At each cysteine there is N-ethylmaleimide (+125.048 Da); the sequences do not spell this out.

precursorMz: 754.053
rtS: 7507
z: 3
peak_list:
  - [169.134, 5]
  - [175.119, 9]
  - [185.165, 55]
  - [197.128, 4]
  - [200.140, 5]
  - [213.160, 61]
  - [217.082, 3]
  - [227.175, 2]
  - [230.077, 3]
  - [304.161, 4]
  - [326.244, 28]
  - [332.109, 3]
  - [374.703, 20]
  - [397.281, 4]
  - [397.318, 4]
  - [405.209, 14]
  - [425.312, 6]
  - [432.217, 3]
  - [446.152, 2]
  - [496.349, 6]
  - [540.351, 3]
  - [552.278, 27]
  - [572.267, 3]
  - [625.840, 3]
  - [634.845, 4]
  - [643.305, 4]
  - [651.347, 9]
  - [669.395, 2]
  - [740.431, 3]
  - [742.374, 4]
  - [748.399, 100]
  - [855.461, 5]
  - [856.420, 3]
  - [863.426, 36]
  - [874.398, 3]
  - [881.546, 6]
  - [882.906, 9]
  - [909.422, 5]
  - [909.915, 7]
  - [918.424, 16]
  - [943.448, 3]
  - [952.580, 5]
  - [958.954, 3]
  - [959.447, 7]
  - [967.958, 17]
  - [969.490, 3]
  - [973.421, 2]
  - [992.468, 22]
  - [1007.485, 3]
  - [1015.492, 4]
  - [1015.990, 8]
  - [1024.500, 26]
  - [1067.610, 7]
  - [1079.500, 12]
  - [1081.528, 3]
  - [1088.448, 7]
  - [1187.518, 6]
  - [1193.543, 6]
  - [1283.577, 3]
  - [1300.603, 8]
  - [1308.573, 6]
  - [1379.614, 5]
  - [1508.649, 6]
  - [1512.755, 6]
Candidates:
* VLLVAKQEADNSEDPVFTER, probability 99%
PTMs: none
Monoisotopic mass: 2259.1383 Da
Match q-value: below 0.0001
Organism: Drosophila melanogaster
Assignments:
169.134  int. PV-CO
175.119  y1
185.165  a2
197.128  int. PV
200.140  int. AK
213.160  b2
217.082  int. SE
227.175  int. LL
230.077  int. DN
304.161  y2
326.244  b3
332.109  int. SED
374.703  y6^2
397.281  int. LLVA
397.318  a4
405.209  y3
425.312  b4
432.217  y7^2
446.152  int. DNSE
496.349  b5
552.278  y4
625.840  b12-H2O^2
634.845  b12^2
651.347  y5
748.399  y6
863.426  y7
874.398  y15-NH3^2
881.546  b8
882.906  y15^2
909.422  y16-H2O^2
909.915  y16-NH3^2
918.424  y16^2
952.580  b9
958.954  y17-H2O^2
959.447  y17-NH3^2
967.958  y17^2
992.468  y8
1015.492  y18-H2O^2
1015.990  y18-NH3^2
1024.500  y18^2
1067.610  b10
1079.500  y9
1193.543  y10
1308.573  y11
1379.614  y12
1508.649  y13
1512.755  b14

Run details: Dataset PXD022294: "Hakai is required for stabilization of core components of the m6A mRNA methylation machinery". The specimen is from Drosophila melanogaster. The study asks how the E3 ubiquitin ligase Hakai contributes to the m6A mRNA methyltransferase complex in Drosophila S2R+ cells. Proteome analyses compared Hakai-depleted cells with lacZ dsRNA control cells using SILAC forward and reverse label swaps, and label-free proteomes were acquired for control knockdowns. Sample conditions: strain: S2R+; material: cells; genotype: control knockdown (lacZ dsRNA). Proteins were digested with trypsin. The fragmentation method was HCD, and the measurements were made on Q Exactive Plus.